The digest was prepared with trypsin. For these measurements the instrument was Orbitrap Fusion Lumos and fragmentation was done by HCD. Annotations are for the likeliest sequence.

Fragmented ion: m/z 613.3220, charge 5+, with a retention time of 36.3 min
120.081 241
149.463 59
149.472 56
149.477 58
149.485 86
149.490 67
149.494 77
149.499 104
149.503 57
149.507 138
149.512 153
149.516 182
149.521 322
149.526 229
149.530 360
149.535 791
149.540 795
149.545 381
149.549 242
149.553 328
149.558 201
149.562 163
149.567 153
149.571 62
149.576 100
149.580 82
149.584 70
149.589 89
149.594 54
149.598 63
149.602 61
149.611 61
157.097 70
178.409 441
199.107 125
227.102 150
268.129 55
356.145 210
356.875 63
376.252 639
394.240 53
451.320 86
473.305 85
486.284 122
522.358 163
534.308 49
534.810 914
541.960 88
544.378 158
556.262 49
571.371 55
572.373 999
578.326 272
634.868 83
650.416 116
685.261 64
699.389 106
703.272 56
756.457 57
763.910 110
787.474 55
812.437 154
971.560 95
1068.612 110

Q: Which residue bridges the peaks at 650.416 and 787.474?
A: The two peaks differ by 137.058; this matches histidine (H), residue mass 137.059.

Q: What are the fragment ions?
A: 451.32 = y1 +K(+304.21), 522.36 = y2 +A, 650.42 = y3 +Q, 787.47 = y4 +H, 394.24 = y4++, 971.56 = y6 +PS, 486.28 = y6++, 1068.61 = y7 +P, 534.81 = y7++, 356.88 = y7+++, 578.33 = y8++ +S, 634.87 = y9++ +L, 699.39 = y10++ +E, 763.91 = y11++ +E, 812.44 = y12++ +P, 541.96 = y12+++, 376.25 = b1 +(+304.21)-A, 473.31 = b2 +P, 572.37 = b3 +V, 756.46 = b5 +PS, 544.38 = a3, 199.11 = int PE-CO, 227.10 = int PE, 356.15 = int PEE, 556.26 = int PEELS, 120.08 = immonium F

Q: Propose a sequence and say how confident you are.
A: (+304.21)-APVPSTC(+57.02)SSTFPEELSPPSHQAK(+304.21) [99%]

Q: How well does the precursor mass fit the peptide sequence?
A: A theoretical m/z of 613.3208 puts the error at +2.0 ppm.

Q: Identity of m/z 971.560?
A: The m/z 971.560 peak is y6, meaning the last 6 residues (PSHQAK), charge 1+.

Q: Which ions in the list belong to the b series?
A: b1, b2, b3 and b5.